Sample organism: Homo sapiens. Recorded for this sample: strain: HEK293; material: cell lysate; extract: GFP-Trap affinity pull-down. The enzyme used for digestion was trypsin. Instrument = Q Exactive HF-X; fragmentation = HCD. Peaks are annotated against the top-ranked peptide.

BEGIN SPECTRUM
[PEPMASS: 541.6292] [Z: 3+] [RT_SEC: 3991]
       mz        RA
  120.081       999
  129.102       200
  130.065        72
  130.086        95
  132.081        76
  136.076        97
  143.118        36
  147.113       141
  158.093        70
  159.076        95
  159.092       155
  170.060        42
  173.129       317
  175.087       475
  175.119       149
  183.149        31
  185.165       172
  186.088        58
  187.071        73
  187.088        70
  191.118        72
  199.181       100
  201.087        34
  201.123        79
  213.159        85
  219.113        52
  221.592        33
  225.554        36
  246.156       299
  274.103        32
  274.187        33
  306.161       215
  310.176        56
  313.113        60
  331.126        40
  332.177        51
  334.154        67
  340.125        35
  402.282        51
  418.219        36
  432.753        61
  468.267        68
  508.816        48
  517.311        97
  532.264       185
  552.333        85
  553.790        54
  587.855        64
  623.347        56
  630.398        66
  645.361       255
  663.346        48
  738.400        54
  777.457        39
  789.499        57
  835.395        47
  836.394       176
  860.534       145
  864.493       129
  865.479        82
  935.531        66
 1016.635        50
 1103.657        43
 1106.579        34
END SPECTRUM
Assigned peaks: {"y1 +K": 147.113, "y2 +Y": 310.176, "y6": 789.499, "y7 +A": 860.534, "y9 +GV": 1016.635, "y9(2+)": 508.816, "y10 +S": 1103.657, "y10(2+)": 552.333, "y11(2+) +A": 587.855, "y12(2+) +D": 645.361, "y13(2+) +W": 738.400, "b2 +FW": 334.154, "y1-H2O": 129.102, "y1-NH3": 130.086, "a2": 306.161, "int DAS": 274.103, "int DASG": 331.126, "immonium F": 120.081, "immonium Y": 136.076, "immonium W": 159.092}
Assignment: FWDASGVALRPLYK
Confidence: secure, 99%
Other possibilities: none
Formula: C78H115N19O19; Error: +2.5 ppm; Share of listed intensity explained: 42%; Backbone bonds with an ion: 9 of 13; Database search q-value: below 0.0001; Source protein: Lethal(2) giant larvae protein homolog 1 (LLGL1, Q15334); Position in protein: 459-472; Neutral mass: 1621.866 Da; Residues the ladder does not order: G6-V7, L9-L12